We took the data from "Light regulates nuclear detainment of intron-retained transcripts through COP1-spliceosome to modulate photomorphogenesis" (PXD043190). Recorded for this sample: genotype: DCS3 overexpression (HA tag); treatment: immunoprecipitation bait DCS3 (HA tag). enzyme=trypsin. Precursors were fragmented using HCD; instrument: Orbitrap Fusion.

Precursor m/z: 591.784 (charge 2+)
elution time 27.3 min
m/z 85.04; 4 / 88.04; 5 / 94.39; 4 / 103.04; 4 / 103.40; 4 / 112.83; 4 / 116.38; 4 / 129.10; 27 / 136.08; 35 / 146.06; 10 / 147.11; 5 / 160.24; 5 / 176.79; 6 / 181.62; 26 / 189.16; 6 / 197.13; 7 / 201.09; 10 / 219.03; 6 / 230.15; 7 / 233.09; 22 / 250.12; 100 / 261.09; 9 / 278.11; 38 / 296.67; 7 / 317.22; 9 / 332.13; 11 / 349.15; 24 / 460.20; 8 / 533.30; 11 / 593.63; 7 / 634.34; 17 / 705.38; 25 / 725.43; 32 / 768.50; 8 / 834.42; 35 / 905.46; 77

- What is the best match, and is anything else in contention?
  NYAEATSEAVK
Estimated probability: 99%

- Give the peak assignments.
  129.10 (y1-H2O); 136.08 (immonium Y); 147.11 (y1); 201.09 (int(AE)); 250.12 (a2); 261.09 (b2-NH3); 278.11 (b2); 317.22 (y3); 332.13 (b3-NH3); 349.15 (b3); 533.30 (y5); 634.34 (y6); 705.38 (y7); 834.42 (y8); 905.46 (y9)

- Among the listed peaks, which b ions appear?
  b2 and b3.